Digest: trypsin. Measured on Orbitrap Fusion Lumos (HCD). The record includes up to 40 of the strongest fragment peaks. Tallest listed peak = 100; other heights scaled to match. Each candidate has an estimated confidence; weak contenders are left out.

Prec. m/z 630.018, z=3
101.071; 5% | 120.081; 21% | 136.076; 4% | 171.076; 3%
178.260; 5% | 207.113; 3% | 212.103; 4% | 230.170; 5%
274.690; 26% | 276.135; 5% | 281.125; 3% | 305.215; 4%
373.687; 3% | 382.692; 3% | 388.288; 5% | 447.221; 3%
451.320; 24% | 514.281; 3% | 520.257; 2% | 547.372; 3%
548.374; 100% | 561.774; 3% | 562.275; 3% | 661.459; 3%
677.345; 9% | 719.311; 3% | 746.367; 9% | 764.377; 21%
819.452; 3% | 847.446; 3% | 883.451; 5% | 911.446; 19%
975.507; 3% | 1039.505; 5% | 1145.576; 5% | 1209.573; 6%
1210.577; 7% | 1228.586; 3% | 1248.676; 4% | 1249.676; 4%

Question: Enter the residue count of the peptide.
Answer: Peptide length = 13 residues.

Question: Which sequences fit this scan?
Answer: RPM[+15.9949]LYSFQTSLPK[+304.2071] [90%] / RP[+15.9949]MLYSFQTSLPK[+304.2071] [10%]
Too few site-determining ions to place the modification firmly.

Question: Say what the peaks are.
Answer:
mz,ion
101.071,imm. Q
120.081,imm. F
136.076,imm. Y
274.690,y2 2+
276.135,FQ internal
305.215,tag ion
373.687,b6-H2O 2+
382.692,b6 2+
447.221,b7-H2O 2+
451.320,y1
514.281,b4
520.257,b8 2+
548.374,y2
561.774,b9-H2O 2+
562.275,b9-H2O 2+ iso1
661.459,y3
677.345,b5
746.367,b6-H2O
764.377,b6
847.446,b7-CH4SO
883.451,a7
911.446,b7
975.507,b8-CH4SO
1039.505,b8
1209.573,b10-H2O
1210.577,b10-H2O iso1

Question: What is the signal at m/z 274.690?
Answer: m/z 274.690 represents y2 2+, namely the last 2 residues (PK), charge 2+.

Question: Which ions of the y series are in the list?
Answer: y1, y2 and y3.

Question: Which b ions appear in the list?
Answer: b4, b5, b6, b7 and b8.